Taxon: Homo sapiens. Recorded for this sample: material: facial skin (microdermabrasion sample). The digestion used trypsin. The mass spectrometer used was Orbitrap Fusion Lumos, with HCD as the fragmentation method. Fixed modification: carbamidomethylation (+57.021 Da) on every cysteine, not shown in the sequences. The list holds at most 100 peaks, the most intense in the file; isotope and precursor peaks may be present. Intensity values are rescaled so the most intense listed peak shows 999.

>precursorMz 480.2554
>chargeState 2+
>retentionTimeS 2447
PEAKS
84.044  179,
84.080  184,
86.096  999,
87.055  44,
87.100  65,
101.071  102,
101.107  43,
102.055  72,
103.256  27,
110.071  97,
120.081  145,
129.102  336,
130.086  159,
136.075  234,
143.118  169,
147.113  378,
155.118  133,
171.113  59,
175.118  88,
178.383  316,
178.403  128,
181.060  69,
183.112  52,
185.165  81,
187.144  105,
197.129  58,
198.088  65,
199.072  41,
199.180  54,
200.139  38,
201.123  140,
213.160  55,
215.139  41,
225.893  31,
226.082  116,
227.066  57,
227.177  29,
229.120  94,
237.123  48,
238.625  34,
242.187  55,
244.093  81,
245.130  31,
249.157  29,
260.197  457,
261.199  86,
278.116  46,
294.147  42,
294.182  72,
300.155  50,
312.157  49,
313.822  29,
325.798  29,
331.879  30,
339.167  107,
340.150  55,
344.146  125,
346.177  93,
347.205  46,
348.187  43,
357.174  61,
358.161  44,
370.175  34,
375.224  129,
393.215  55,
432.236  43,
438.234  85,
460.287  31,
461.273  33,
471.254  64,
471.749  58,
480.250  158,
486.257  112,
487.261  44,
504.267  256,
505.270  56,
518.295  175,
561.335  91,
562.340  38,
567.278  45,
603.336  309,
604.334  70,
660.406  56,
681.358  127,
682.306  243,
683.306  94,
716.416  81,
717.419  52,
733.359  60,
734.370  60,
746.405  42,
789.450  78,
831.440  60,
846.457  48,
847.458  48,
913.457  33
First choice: QDLVEDLK
Probability: 0.99
Not ruled out: none close
Mods: none | Formula: C41H70N10O16 | Precursor error: -0.9 ppm | Matched intensity: 60% | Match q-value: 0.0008 | Measured neutral mass: 958.496 Da | Order not fixed by the main ion series: none
Fragment matches: 147.113: y1, 260.197: y2, 375.224: y3, 504.267: y4, 603.336: y5, 716.416: y6, 831.440: y7, 244.093: b2, 357.174: b3, 129.102: y1-H2O, 130.086: y1-NH3, 242.187: y2-H2O, 486.257: y4-H2O, 226.082: b2-H2O, 227.066: b2-NH3, 339.167: b3-H2O, 340.150: b3-NH3, 438.234: b4-H2O, 567.278: b5-H2O, 682.306: b6-H2O, 101.071: a1, 471.254: p-H2O^2+, 185.165: int LV-CO, 201.123: int DL-CO, 213.160: int LV, 229.120: int DL, 344.146: int VED, 358.161: int EDL, 84.044: Imm-E-H2O, 84.080: Imm-K-NH3, 86.096: Imm-L/I, 101.107: Imm-K, 102.055: Imm-E, 87.100: Imm-L/I iso1, 261.199: y2 iso1, 487.261: y4-H2O iso1, 505.270: y4 iso1, 604.334: y5 iso1, 683.306: b6-H2O iso1, 717.419: y6 iso1